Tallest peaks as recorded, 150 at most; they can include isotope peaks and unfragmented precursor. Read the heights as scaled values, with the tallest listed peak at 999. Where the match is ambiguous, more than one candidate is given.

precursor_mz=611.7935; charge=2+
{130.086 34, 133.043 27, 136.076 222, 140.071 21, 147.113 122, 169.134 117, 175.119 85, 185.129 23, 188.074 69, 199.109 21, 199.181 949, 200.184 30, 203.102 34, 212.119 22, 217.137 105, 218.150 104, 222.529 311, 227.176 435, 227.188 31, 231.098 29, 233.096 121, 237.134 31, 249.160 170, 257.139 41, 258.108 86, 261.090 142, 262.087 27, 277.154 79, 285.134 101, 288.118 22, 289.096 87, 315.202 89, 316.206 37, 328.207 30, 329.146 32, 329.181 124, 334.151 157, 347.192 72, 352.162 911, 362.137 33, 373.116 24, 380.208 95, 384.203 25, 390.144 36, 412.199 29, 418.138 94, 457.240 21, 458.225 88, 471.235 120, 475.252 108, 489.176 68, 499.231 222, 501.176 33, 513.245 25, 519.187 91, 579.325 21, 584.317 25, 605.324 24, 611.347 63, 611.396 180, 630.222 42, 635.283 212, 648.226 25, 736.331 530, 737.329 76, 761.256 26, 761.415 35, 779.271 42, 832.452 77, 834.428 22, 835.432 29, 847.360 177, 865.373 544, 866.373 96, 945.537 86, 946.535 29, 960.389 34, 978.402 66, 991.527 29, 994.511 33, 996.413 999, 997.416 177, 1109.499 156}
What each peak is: 147.113 = y1 +K, 218.150 = y2 +A, 347.192 = y3 +E, 475.252 = y4 +Q, 635.283 = y5 +C[+57.0215], 736.331 = y6 +T, 865.373 = y7 +E, 996.413 = y8 +M, 1109.499 = y9 +L, 227.176 = b2 +LL, 130.086 = y1-17, 329.181 = y3-18, 457.240 = y4-18, 458.225 = y4-17, 847.360 = y7-18, 978.402 = y8-18, 199.181 = a2, 203.102 = internal-ET-28, 231.098 = internal-ET, 233.096 = internal-ME-28, 258.108 = internal-QE, 261.090 = internal-ME, 262.087 = internal-TC[+57.0215], 289.096 = internal-C[+57.0215]Q, 329.146 = internal-QEA, 362.137 = internal-MET, 390.144 = internal-TC[+57.0215]Q, 418.138 = internal-C[+57.0215]QE, 489.176 = internal-C[+57.0215]QEA, 519.187 = internal-ETC[+57.0215]Q, 133.043 = imm(C(cam)), 200.184 = a2 iso1, 737.329 = y6 iso1, 866.373 = y7 iso1, 997.416 = y8 iso1
Likeliest peptide: LLMETC[+57.0215]QEAK - 0.99
Chemical formula: C50H87N13O18S2
Precursor error: -0.7 ppm
Explained intensity: 60%
Bond coverage: 9 of 9
Protein match: Uncharacterized protein (KK1_025976, A0A151SB92)
Species: Cajanus cajan
Measured neutral mass: 1221.572 Da
Order taken from the database: none

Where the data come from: The sample comes from Cajanus cajan. Sample details: material: leaf. Protease used: trypsin. The data come from Q Exactive HF.